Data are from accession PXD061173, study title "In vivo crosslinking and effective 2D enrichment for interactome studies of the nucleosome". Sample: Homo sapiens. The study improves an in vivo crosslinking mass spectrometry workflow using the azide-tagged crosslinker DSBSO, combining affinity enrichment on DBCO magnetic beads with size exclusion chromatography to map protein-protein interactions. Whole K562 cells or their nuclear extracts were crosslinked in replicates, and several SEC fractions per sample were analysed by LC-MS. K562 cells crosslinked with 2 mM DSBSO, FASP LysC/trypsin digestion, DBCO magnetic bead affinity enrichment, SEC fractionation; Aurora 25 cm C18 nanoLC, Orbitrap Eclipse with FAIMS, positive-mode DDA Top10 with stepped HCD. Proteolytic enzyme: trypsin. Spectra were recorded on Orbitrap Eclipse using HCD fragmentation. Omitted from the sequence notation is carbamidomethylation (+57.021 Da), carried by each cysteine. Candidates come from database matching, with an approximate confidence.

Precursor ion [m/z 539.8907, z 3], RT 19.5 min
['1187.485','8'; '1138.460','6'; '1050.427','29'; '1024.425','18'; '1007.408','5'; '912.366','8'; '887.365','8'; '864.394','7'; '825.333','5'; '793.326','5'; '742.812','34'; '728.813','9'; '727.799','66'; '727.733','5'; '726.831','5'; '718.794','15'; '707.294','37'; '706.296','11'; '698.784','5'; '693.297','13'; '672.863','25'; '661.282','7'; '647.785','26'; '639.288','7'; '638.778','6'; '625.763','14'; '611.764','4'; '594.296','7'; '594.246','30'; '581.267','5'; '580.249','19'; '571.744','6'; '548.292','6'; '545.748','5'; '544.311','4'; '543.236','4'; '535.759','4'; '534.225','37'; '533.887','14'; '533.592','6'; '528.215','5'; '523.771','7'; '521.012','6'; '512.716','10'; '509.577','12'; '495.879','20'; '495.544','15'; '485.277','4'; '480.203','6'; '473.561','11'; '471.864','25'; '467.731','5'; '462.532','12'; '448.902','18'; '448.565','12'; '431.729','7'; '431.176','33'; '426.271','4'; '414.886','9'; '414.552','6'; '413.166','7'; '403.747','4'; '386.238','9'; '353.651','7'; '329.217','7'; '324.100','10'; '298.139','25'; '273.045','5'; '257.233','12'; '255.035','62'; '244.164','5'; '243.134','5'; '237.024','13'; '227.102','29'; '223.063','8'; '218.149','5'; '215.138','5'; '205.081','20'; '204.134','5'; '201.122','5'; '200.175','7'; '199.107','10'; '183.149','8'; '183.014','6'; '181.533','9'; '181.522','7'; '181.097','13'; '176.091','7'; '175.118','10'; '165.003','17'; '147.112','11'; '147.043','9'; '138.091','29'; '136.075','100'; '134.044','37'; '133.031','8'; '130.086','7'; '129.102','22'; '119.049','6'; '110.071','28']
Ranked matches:
* YCRPESQEHPEAD (99%)
Modified residues: only the fixed ones; Elemental formula: C66H96N20O26S; Explained intensity: 46%; Bonds covered: 9 of 12; Protein: Signal transducer and activator of transcription 3 (STAT3, P40763); Organism: Homo sapiens; Peptide ends: one end was not made by the enzyme
Fragment matches:
136.075 → immonium Y
727.799 → y12++
707.294 → b11++
134.044 → y1+
742.812 → b12++
431.176 → y4+
594.246 → b9++
1050.427 → b8+
227.102 → internal-PE
110.071 → immonium H
647.785 → y11++
298.139 → internal-PEA
205.081 → y2+
718.794 → y12-H2O++
533.887 → prec-H2O+++
706.296 → b5+
324.100 → b2+
199.107 → internal-PE-CO
1187.485 → b9+
912.366 → y8+
413.166 → y7++
353.651 → b5++
480.203 → b3+
638.778 → y11-H2O++
1138.460 → y10+
793.326 → b6+
698.784 → b11-NH3++
825.333 → y7+
543.236 → internal-CRPE